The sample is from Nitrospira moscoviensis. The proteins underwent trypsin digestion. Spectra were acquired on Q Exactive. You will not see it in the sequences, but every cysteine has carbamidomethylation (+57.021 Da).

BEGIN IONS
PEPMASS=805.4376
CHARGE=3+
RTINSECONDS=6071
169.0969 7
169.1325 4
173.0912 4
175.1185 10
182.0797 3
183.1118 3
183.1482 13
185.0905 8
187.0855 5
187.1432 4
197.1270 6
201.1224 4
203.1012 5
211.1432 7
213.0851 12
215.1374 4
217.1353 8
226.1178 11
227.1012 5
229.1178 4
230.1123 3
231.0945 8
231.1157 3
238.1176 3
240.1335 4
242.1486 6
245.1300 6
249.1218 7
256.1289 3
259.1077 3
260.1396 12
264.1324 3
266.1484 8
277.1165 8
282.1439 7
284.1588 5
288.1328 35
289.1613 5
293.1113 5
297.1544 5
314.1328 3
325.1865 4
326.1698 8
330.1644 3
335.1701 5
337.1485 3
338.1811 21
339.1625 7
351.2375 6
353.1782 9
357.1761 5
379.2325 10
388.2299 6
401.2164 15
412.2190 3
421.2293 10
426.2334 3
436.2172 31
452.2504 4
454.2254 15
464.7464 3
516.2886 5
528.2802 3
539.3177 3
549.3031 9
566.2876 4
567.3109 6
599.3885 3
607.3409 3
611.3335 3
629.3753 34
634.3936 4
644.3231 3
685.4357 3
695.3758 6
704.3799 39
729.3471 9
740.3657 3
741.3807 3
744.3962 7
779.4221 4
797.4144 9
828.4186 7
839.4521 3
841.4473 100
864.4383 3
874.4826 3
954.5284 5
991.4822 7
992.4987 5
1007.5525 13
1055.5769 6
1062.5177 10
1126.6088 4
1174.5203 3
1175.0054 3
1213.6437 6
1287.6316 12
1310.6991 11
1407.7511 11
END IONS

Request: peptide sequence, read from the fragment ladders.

Precursor m/z 805.4376 at 3+ works out to 2413.291 Da neutral mass.

y ions in order from the C-terminus, measured from water plus a proton (19.018):
y1 175.1185: +156.1007 = R
y ion 289.1613: +114.0428 = a gap consistent with N, or G + G
y ion 388.2299: +99.0686 = V
y ion 516.2886: +128.0587 = Q
y ion 629.3753: +113.0867 = L/I
y ion 744.3962: +115.0209 = D
y ion 841.4473: +97.0511 = P
y ion 954.5284: +113.0811 = L/I
y ion 1055.5769: +101.0485 = T
y ion 1126.6088: +71.0319 = A
y ion 1213.6437: +87.0349 = S
y ion 1310.6991: +97.0554 = P
y ion 1407.7511: +97.0520 = P
The gap from the last y ion to the whole peptide (MH+) is 1006.55, which corresponds to a stretch that the mass alone does not identify

We read the b series from the N-terminus, starting from a proton (1.007):
b2 288.1328: +287.1255 = tentatively M + R, or T + W, order unknown
b3 401.2164: +113.0836 = L/I
b ion 797.4144: +396.1980 = a stretch that the mass alone does not identify
b ion 1007.5525: +210.1381 = tentatively L/I + P, order unknown

Reading, N- to C-terminus: <gap 287.1255>L<gap 396.1980><gap 210.1381>PPSATLPDLQV<gap 114.0428>R (unresolved stretches are given as masses). Read L as L or I.

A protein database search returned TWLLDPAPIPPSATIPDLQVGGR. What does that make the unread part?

The gap of 287.1255 is TW, calculated 287.127.
The gap of 396.1980 is LDPA, calculated 396.201.
The gap of 210.1381 is PI, calculated 210.137.
The gap of 114.0428 is GG, calculated 114.043.
Calculated mass 2413.301 Da; observed 2413.291 Da.

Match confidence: very strong, 99%
Fragment ions: 175.1185 y1; 289.1613 y3; 388.2299 y4; 516.2886 y5; 629.3753 y6; 744.3962 y7; 841.4473 y8; 421.2293 y8(2+); 954.5284 y9; 1055.5769 y10; 1126.6088 y11; 1213.6437 y12; 1310.6991 y13; 1407.7511 y14; 704.3799 y14(2+); 288.1328 b2; 401.2164 b3; 797.4144 b7; 1007.5525 b9; 412.2190 y8-18(2+); 695.3758 y14-18(2+); 260.1396 a2; 169.0969 internal PA; 173.0912 internal AT; 183.1482 internal PI-28; 185.0905 internal PS; 187.1432 internal TI-28; 197.1270 internal TI-18; 201.1224 internal LD-28; 211.1432 internal PI; 213.0851 internal DP; 215.1374 internal TI; 229.1178 internal LD; 238.1176 internal PSA-18; 242.1486 internal LQ; 256.1289 internal PSA; 264.1324 internal PPS-18; 266.1484 internal PAP; 282.1439 internal PPS; 326.1698 internal LDP; 353.1782 internal PPSA; 357.1761 internal DLQ; 379.2325 internal PAPI; 454.2254 internal PDLQ; 528.2802 internal WLLD; 567.3109 internal PPSATI